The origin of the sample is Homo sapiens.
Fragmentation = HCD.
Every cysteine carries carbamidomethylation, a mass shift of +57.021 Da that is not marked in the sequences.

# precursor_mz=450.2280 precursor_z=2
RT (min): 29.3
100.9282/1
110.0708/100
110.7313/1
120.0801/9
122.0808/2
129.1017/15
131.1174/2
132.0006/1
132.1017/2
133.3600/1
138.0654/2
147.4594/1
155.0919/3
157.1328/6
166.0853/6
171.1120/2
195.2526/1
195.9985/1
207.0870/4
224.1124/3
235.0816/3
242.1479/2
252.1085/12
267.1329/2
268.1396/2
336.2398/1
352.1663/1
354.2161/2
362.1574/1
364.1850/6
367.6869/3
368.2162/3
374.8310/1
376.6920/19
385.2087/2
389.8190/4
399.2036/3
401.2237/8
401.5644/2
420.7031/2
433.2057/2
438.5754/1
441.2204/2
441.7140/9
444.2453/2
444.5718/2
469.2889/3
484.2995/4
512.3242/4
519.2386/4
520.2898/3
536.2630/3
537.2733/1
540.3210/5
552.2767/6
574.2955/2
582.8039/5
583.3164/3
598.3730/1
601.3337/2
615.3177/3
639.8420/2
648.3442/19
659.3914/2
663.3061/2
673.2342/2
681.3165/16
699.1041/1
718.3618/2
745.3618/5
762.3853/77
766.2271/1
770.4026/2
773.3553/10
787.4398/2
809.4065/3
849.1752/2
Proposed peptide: HNQRPTF, probability 0.99
PTMs: none | Calculated mass: 898.4409 Da | Explained intensity: 59% | Cleavages seen: 6 of 6 | From protein: Filamin-A (FLNA, P21333) | Residues: 93-99
What each peak is: imm. H at 110.0708; imm. F at 120.0801; y1 at 166.0853; a2 at 224.1124; b2-NH3 at 235.0816; b2 at 252.1085; y2 at 267.1329; b3-H2O at 362.1574; y3 at 364.1850; b6²⁺ at 367.6869; parent-H2O²⁺ at 441.2204; parent-NH3²⁺ at 441.7140; b4-NH3 at 519.2386; y4 at 520.2898; b4 at 536.2630; y5 at 648.3442; y6-NH3 at 745.3618; y6 at 762.3853
Likely also present: AIRQAKEERTF (3+, m/z 450.25): b4 at 469.2889; b5 at 540.3210; y4 at 552.2767; y5 at 681.3165; y6 at 809.4065